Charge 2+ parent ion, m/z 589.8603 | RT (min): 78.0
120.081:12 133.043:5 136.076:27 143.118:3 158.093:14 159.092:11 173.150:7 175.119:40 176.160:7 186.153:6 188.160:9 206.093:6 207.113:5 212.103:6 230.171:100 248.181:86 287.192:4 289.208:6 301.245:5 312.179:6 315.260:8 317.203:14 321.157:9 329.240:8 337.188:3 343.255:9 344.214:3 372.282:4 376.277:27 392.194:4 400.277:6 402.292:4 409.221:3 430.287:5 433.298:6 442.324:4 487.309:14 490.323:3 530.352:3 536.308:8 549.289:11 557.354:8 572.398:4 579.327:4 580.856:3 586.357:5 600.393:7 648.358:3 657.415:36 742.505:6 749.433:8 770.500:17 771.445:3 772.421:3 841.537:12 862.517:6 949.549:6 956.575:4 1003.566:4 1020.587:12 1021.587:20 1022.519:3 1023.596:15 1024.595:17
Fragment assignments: y1 175.119 | y3 409.221 | y5 579.327 | y7 749.433 | y8 862.517 | b1 317.203 | b2 430.287 | b3 487.309 | b4 600.393 | b5 657.415 | b6 770.500 | b7 841.537 | y1-NH3 158.093 | y2-NH3 321.157 | y3-NH3 392.194 | a1 289.208 | a2 402.292 | a4 572.398 | a6 742.505 | p-H2O++ 580.856 | Y immonium 136.076 | whole tag 230.171
Proposed peptides: {"(+229.16)-SLGLGLAYR": 0.99}
Formula: C51[13C]4H92N13[15N]O14; Precursor error: +3.3 ppm; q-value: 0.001; Species: Mus musculus; Observed mass: 1177.706 Da

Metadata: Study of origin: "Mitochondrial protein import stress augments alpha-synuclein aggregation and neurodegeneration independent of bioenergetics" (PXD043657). This one is from Mus musculus. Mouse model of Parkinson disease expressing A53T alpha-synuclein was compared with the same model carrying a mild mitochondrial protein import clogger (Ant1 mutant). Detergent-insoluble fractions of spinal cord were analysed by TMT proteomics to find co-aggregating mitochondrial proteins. Experimental condition: material: spinal cord, Triton X-100 insoluble fraction; extract: 0.5% Triton X-100 insoluble fraction. The peptides result from digestion with trypsin. Acquired on Orbitrap Fusion Lumos.